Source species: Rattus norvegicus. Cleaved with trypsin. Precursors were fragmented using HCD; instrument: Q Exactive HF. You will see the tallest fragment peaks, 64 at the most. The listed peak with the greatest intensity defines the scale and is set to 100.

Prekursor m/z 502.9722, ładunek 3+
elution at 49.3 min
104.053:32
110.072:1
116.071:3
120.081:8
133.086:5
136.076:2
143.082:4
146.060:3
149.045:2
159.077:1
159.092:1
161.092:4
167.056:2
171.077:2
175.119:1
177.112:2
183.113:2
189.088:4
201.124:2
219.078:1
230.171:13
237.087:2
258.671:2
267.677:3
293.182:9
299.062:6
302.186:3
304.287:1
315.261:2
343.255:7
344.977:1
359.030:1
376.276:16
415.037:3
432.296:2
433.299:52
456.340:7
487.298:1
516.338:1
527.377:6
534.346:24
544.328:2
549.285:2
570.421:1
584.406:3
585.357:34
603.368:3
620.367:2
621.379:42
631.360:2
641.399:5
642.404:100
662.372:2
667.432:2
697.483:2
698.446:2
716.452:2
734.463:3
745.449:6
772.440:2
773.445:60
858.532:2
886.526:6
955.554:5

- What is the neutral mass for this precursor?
  Computed: 1505.895 Da. Method: (m/z − 1.00728) × 3.

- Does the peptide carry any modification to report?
  Yes, the peptide carries a TMT 6/10/11-plex tag on the N-terminus and a TMT 6/10/11-plex tag on K10.

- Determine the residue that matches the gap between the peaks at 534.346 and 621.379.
  Gap of 87.033 observed, consistent with residue mass 87.032 for serine (S).

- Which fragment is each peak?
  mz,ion
376.276,y1
433.299,y2
534.346,y3
267.677,y3^2+
621.379,y4
734.463,y5
343.255,b1
456.340,b2
527.377,b3
642.404,b4
773.445,b5
886.526,b6
516.338,y3-18
258.671,y3-18^2+
603.368,y4-18
302.186,y4-18^2+
716.452,y5-18
955.554,b7-18
315.261,a1
745.449,a5
858.532,a6
159.077,internal TG
161.092,internal ST-28
171.077,internal ST-18
183.113,internal LS-18
189.088,internal ST
201.124,internal LS
104.053,immonium M
230.171,cleaved tag

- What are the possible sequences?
  [+229.1629]-LLADMLSTGK[+229.1629]
ID confidence: 0.99

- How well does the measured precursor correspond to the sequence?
  The deviation from the calculated m/z of 502.9704 is +3.6 ppm.

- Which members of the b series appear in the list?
  b1, b2, b3, b4, b5 and b6.